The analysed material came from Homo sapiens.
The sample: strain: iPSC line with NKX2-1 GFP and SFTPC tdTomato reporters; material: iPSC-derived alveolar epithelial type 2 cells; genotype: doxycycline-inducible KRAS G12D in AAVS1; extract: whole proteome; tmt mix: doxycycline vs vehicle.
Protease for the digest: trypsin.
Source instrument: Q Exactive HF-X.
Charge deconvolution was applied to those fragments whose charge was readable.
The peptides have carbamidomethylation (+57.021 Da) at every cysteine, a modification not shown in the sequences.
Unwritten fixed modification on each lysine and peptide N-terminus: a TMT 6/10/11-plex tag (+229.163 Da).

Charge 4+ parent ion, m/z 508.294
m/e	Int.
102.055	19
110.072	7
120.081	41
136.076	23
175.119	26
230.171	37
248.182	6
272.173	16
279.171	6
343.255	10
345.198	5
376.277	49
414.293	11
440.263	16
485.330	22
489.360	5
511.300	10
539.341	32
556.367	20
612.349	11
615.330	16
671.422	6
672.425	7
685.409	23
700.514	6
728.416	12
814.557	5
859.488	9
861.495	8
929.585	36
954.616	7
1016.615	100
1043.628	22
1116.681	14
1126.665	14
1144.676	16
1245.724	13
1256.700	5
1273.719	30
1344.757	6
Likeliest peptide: LKNDNTEAFYK
Assignment confidence: 0.99
PTMs: only the fixed ones; Elemental formula: C84[13C]12H151N18[15N]3O26; Bonds covered: 10 of 10; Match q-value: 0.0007; Source protein: DnaJ homolog subfamily C member 3 (DNAJC3, Q13217); Residues: 217-227; Species: Homo sapiens
Peak annotations: 102.055 = imm(E); 120.081 = imm(F); 136.076 = imm(Y); 230.171 = intact tag; 343.255 = b1; 376.277 = y1; 539.341 = y2; 700.514 = b2; 814.557 = b3; 929.585 = b4; 1043.628 = b5; 1116.681 = a6; 1126.665 = b6-H2O; 1144.676 = b6; 1245.724 = a7; 1256.700 = b7-NH3; 1273.719 = b7; 1344.757 = b8